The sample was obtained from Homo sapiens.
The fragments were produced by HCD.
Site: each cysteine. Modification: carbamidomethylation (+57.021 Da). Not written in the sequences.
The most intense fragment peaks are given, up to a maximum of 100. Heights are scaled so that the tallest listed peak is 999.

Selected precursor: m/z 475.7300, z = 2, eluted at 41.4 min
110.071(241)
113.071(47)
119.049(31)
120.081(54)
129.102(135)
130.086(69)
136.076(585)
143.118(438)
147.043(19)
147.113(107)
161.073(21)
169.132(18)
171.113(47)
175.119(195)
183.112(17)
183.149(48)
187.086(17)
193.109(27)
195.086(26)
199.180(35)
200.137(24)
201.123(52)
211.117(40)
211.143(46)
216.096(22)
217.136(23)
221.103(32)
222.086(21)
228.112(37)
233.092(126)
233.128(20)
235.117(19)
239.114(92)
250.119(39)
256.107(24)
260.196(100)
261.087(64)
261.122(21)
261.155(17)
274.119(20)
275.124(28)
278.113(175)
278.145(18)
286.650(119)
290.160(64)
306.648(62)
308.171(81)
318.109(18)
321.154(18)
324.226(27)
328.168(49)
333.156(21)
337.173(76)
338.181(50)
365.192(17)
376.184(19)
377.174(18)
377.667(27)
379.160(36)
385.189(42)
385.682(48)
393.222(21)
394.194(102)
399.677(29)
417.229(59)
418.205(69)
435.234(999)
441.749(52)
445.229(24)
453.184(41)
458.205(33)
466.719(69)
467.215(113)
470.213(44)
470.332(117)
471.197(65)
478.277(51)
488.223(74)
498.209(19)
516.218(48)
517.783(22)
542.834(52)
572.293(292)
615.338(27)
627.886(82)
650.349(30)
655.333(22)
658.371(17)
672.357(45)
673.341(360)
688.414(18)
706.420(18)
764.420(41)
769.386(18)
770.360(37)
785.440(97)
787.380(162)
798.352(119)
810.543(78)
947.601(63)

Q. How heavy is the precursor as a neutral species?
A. Neutral mass = 2 × (m/z − 1.00728) = 949.445 Da.

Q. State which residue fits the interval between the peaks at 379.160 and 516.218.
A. The residue mass of histidine (H) is 137.059, which matches the gap of 137.058.

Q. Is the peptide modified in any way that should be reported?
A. No modification to report.

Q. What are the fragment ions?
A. 175.119 (y1 +R), 338.181 (y2 +Y), 435.234 (y3 +P), 572.293 (y4 +H), 286.650 (y4 2+), 673.341 (y5 +T), 337.173 (y5 2+), 787.380 (y6 +N), 394.194 (y6 2+), 278.113 (b2 +YN), 379.160 (b3 +T), 516.218 (b4 +H), 321.154 (y2-NH3), 418.205 (y3-NH3), 655.333 (y5-H2O), 328.168 (y5-H2O 2+), 770.360 (y6-NH3), 385.189 (y6-H2O 2+), 385.682 (y6-NH3 2+), 261.087 (b2-NH3), 498.209 (b4-H2O), 250.119 (a2), 488.223 (a4), 466.719 (precursor-H2O 2+), 467.215 (precursor-NH3 2+), 211.117 (int(TH-CO)), 216.096 (int(NT)), 221.103 (int(TH-H2O)), 233.128 (int(PY-CO)), 235.117 (int(HP)), 239.114 (int(TH)), 261.122 (int(PY)), 110.071 (Imm-H), 136.076 (Imm-Y)

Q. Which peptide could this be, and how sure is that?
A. YNTHPYR (highly likely)

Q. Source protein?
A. GPI-anchor transamidase component PIGT (PIGT, Q969N2), residues 373 to 379.

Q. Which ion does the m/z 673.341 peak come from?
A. The annotation at m/z 673.341 is y5, which stands for the last 5 residues (THPYR), charge 1+.